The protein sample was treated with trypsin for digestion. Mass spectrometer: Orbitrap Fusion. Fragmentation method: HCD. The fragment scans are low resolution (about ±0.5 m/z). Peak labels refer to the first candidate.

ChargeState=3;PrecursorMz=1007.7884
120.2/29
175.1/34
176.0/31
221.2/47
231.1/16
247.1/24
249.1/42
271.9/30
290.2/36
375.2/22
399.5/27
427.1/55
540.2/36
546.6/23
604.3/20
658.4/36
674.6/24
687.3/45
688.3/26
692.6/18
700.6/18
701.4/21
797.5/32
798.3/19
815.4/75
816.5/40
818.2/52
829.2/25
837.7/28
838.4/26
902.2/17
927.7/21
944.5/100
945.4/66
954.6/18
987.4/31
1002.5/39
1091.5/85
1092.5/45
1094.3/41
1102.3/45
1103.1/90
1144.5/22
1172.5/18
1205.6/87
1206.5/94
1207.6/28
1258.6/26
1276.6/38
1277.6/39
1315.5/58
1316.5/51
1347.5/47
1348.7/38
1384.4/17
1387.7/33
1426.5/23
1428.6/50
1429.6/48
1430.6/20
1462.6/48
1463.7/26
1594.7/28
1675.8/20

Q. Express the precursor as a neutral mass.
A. It comes to 3020.343 Da, via (m/z − 1.00728) × 3.

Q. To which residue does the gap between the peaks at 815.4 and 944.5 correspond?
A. The gap amounts to 129.1; the matching residue is glutamate (E) at residue mass 129.0.

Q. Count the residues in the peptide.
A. Residue count: 26.

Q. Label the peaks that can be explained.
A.
* 175.1 = y1
* 290.2 = y2
* 427.1 = y3
* 540.2 = y4
* 687.3 = y5
* 815.4 = y6
* 944.5 = y7
* 1091.5 = y8
* 1205.6 = y9
* 1276.6 = y10
* 1347.5 = y11
* 674.6 = y11(2+)
* 1462.6 = y12
* 797.5 = y13(2+)
* 1102.3 = y19(2+)
* 249.1 = b2
* 818.2 = b7
* 1315.5 = b12
* 658.4 = b12(2+)
* 1428.6 = b13
* 837.7 = b15(2+)
* 231.1 = b2-H2O
* 221.2 = a2
* 1258.6 = b11 or y10-H2O
* 688.3 = y5 iso1
* 816.5 = y6 iso1
* 945.4 = y7 iso1
* 1092.5 = y8 iso1
* 1316.5 = b12 iso1
* 1429.6 = b13 iso1
* 1463.7 = y12 iso1

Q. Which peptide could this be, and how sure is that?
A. FTLDCTHPVEDGIMDAANFEQFLHDR [0.99]

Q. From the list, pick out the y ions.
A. y1, y2, y3, y4, y5, y6, y7, y8, y9, y10, y11, y12, y13 and y19.

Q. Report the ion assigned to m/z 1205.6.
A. The peak at m/z 1205.6 is y9: the last 9 residues (NFEQFLHDR), charge 1+.

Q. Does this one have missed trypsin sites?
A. No, none.

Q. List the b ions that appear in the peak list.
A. b2, b7, b12, b13 and b15.